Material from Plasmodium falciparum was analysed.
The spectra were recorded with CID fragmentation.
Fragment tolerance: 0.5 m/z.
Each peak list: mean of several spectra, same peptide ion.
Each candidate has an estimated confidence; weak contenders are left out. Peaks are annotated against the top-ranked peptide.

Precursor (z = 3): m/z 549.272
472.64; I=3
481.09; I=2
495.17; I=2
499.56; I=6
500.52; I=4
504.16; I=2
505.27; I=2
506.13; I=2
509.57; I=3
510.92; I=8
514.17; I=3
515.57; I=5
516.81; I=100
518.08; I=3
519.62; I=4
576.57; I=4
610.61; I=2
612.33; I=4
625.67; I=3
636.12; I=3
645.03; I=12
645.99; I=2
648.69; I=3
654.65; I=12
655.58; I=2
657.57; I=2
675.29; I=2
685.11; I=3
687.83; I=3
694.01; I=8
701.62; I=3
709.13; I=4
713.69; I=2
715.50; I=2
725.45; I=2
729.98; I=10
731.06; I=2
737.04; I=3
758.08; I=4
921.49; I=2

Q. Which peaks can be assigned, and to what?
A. y5 (612.33), y13++ (758.08), b13-H3PO4++ (701.62), b12-H3PO4++ or y12-H3PO4++ (645.03), precursor-H3PO4+++ (516.81)

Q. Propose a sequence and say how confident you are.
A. MKENAEAFLGKS(ph)IK
Match probability: 99%
Other contenders: none found

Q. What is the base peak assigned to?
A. The peak at m/z 516.81 comes from precursor-H3PO4+++, that is, the whole peptide after loss of phosphoric acid.

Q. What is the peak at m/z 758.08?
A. The peak at m/z 758.08 is y13++: the last 13 residues (KENAEAFLGKSIK), charge 2+.

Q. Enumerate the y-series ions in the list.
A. y5 and y13.